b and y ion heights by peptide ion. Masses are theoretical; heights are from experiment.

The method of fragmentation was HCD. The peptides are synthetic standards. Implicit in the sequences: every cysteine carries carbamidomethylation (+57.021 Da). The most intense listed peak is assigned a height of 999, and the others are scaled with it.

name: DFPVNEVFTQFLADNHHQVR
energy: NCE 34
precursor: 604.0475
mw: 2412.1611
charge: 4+
x: [175.119, 263.103, 274.187, 338.686, 360.155, 395.707, 402.246, 453.220, 488.739, 489.248, 539.305, 545.281, 573.267, 618.815, 682.845, 702.309, 733.368, 790.407, 801.378, 806.903, 856.437, 905.434, 976.471, 977.980, 1089.555, 1236.623]
intensity: [999, 314, 115, 145, 153, 205, 337, 201, 654, 352, 566, 432, 113, 993, 148, 196, 392, 385, 102, 316, 140, 284, 774, 118, 380, 242]
annotation: ["y1", "b2", "y2", "y5^2", "b3", "y6^2", "y3", "y7^2", "y8^2", "y12^3", "y4", "y9^2", "b5", "y10^2", "y11^2", "b6", "y12^2", "y6", "b7", "y13^2", "y14^2", "y7", "y8", "y16^2", "y9", "y10"]

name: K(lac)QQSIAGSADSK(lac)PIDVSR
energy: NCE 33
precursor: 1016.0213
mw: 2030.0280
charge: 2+
x: [175.119, 262.151, 329.182, 361.219, 457.241, 472.246, 476.246, 544.273, 657.357, 686.383, 973.531, 1088.558, 1159.595, 1246.627, 1303.649, 1374.686, 1487.770, 1574.802, 1702.861]
intensity: [407, 199, 952, 457, 428, 138, 215, 179, 181, 966, 539, 290, 218, 311, 975, 999, 245, 293, 121]
annotation: ["y1", "y2", "b2", "y3", "b3", "b9^2", "y4", "b4", "b5", "y6", "y8", "y9", "y10", "y11", "y12", "y13", "y14", "y15", "y16"]

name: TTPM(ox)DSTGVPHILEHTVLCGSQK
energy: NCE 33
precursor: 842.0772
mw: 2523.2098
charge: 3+
x: [147.113, 181.605, 203.103, 275.171, 419.225, 887.967, 1082.014]
intensity: [999, 330, 476, 147, 244, 161, 174]
annotation: ["y1", "y3^2", "b2", "y2", "y4", "y16^2", "b20^2"]

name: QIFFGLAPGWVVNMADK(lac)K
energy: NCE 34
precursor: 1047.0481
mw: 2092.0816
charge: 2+
x: [147.113, 242.150, 347.229, 389.218, 462.256, 533.293, 536.287, 593.308, 664.333, 778.376, 877.445, 976.513, 1162.593, 1219.614, 1316.667, 1387.704, 1557.809]
intensity: [264, 667, 558, 431, 123, 170, 103, 78, 200, 517, 375, 197, 80, 97, 999, 192, 105]
annotation: ["y1", "b2", "y2", "b3", "y3", "y4", "b4", "b5", "y5", "y6", "y7", "y8", "y9", "y10", "y11", "y12", "y14"]

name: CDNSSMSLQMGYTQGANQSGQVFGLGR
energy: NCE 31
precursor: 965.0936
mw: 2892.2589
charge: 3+
x: [175.119, 232.140, 275.161, 276.065, 345.224, 390.108, 402.246, 477.140, 524.780, 549.314, 564.172, 645.831, 648.383, 695.212, 709.860, 760.384, 776.441, 782.244, 833.463, 841.916, 895.328, 920.495, 935.947, 999.976, 1023.387, 1048.553, 1100.034, 1154.427, 1162.596, 1165.554, 1211.449, 1233.633, 1290.655, 1374.512, 1418.714, 1475.560, 1519.761, 1682.824, 1731.677, 1739.846, 1870.886]
intensity: [183, 885, 11, 192, 152, 164, 835, 192, 26, 999, 87, 1, 383, 61, 27, 36, 104, 62, 603, 7, 39, 787, 4, 5, 122, 242, 7, 56, 388, 24, 66, 160, 432, 13, 118, 8, 71, 21, 1, 15, 2]
annotation: ["y1", "y2", "y5^2", "b2", "y3", "b3", "y4", "b4", "y10^2", "y5", "b5", "y13^2", "y6", "b6", "y14^2", "y15^2", "y7", "b7", "y8", "y16^2", "b8", "y9", "y18^2", "y19^2", "b9", "y10", "y21^2", "b10", "y11", "y22^2", "b11", "y12", "y13", "b12", "y14", "b13", "y15", "y16", "b16", "y17", "y18"]

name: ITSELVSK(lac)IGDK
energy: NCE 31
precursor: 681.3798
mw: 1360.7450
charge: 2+
x: [147.113, 215.139, 262.140, 302.171, 319.161, 431.214, 432.245, 544.298, 574.314, 624.838, 632.361, 643.366, 719.393, 818.462, 931.546, 1060.589, 1147.620, 1248.668]
intensity: [440, 999, 87, 115, 160, 216, 416, 13, 45, 92, 221, 28, 432, 529, 369, 108, 369, 257]
annotation: ["y1", "b2", "y2", "b3", "y3", "b4", "y4", "b5", "y10^2", "y11^2", "y5", "b6", "y6", "y7", "y8", "y9", "y10", "y11"]

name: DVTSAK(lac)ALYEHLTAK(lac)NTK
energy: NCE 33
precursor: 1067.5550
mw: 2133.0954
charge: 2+
x: [147.113, 215.103, 248.160, 316.150, 362.203, 403.182, 474.219, 562.320, 633.357, 638.830, 644.314, 674.336, 695.372, 730.891, 734.404, 745.373, 830.949, 847.488, 858.457, 866.467, 909.983, 960.507, 984.547, 1010.042, 1021.520, 1113.590, 1150.563, 1276.653, 1287.622, 1389.737, 1400.706, 1460.774, 1501.753, 1572.790, 1660.891, 1731.928, 1772.906, 1818.960, 1886.949, 1920.007]
intensity: [180, 687, 265, 331, 494, 120, 150, 473, 486, 34, 65, 253, 86, 101, 703, 245, 133, 408, 179, 81, 123, 109, 716, 38, 42, 544, 43, 999, 152, 698, 114, 760, 100, 93, 300, 151, 52, 70, 45, 36]
annotation: ["y1", "b2", "y2", "b3", "y3", "b4", "b5", "y4", "y5", "y10^2", "b11^2", "b6", "y11^2", "y12^2", "y6", "b7", "y13^2", "y7", "b8", "y14^2", "y15^2", "y16^2", "y8", "y17^2", "b9", "y9", "b10", "y10", "b11", "y11", "b12", "y12", "b13", "b14", "y13", "y14", "b15", "y15", "b16", "y16"]

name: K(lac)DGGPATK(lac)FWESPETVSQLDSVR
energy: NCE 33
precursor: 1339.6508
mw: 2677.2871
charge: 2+
x: [175.119, 274.187, 316.150, 361.219, 373.172, 430.193, 476.246, 589.330, 598.283, 681.322, 699.331, 717.389, 804.421, 899.447, 903.489, 1004.537, 1046.515, 1133.580, 1230.632, 1317.664, 1446.707, 1632.786, 1779.855, 1979.971]
intensity: [319, 77, 133, 772, 38, 147, 195, 155, 83, 167, 78, 85, 495, 46, 150, 280, 39, 60, 999, 791, 578, 511, 479, 79]
annotation: ["y1", "y2", "b2", "y3", "b3", "b4", "y4", "y5", "b6", "b11^2", "b7", "y6", "y7", "b8", "y8", "y9", "b9", "y10", "y11", "y12", "y13", "y14", "y15", "y16"]

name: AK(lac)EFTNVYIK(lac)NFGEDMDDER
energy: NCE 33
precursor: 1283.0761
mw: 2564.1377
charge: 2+
x: [175.119, 272.160, 304.162, 401.203, 419.188, 534.215, 548.271, 649.319, 665.256, 714.291, 780.283, 862.430, 909.325, 966.347, 1025.494, 1113.415, 1227.458, 1427.574, 1540.658, 1703.722, 1802.790, 1916.833]
intensity: [403, 755, 999, 579, 325, 82, 110, 45, 482, 76, 259, 255, 112, 471, 92, 356, 684, 738, 375, 751, 71, 111]
annotation: ["y1", "b2", "y2", "b3", "y3", "y4", "b4", "b5", "y5", "y11^2", "y6", "b7", "y7", "y8", "b8", "y9", "y10", "y11", "y12", "y13", "y14", "y15"]

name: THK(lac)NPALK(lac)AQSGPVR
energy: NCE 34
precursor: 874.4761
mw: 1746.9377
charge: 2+
x: [175.119, 239.114, 439.230, 553.273, 714.389, 914.505, 1195.679, 1309.722]
intensity: [193, 999, 648, 246, 172, 170, 523, 182]
annotation: ["y1", "b2", "b3", "b4", "y7", "y8", "y11", "y12"]

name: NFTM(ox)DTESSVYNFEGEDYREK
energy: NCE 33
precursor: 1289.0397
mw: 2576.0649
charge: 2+
x: [262.119, 363.166, 432.257, 595.320, 625.229, 710.347, 839.389, 896.411, 1025.453, 1158.484, 1172.522, 1286.565, 1449.628, 1548.697, 1635.729, 1722.761, 1851.803, 1952.851]
intensity: [252, 110, 108, 999, 52, 169, 48, 394, 261, 75, 267, 377, 591, 137, 174, 242, 90, 81]
annotation: ["b2", "b3", "y3", "y4", "b5", "y5", "y6", "y7", "y8", "y19^2", "y9", "y10", "y11", "y12", "y13", "y14", "y15", "y16"]

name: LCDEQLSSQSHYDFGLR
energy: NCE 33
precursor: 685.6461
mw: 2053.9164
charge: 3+
x: [175.119, 274.122, 288.203, 345.224, 389.149, 454.225, 492.293, 497.741, 518.192, 561.770, 605.286, 607.320, 646.250, 648.802, 705.344, 769.373, 770.383, 833.895, 891.408, 907.442, 971.423, 994.474, 1122.533, 1209.565, 1296.597, 1409.681, 1537.739]
intensity: [394, 427, 59, 192, 221, 171, 999, 142, 53, 68, 260, 356, 95, 628, 458, 131, 571, 148, 350, 503, 166, 721, 244, 451, 898, 281, 39]
annotation: ["y1", "b2", "y2", "y3", "b3", "y7^2", "y4", "y8^2", "b4", "y9^2", "y10^2", "y5", "b5", "y11^2", "y12^2", "y13^2", "y6", "y14^2", "y15^2", "y7", "y16^2", "y8", "y9", "y10", "y11", "y12", "y13"]

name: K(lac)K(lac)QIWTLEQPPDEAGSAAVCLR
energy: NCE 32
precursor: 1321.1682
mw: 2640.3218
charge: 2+
x: [175.119, 401.239, 529.298, 642.382, 828.461, 833.430, 929.509, 933.468, 1033.510, 1097.555, 1148.536, 1171.636]
intensity: [509, 999, 939, 848, 225, 79, 243, 146, 182, 90, 253, 155]
annotation: ["y1", "b2", "b3", "b4", "b5", "y8", "b6", "b15^2", "y10", "b19^2", "y11", "b8"]

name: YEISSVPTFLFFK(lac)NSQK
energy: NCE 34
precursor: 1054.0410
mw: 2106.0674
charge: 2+
x: [147.113, 293.113, 362.203, 406.197, 476.246, 493.229, 676.362, 823.431, 970.499, 1083.583, 1230.652, 1331.699, 1428.752]
intensity: [146, 999, 92, 172, 233, 52, 290, 275, 270, 153, 175, 74, 875]
annotation: ["y1", "b2", "y3", "b3", "y4", "b4", "y5", "y6", "y7", "y8", "y9", "y10", "y11"]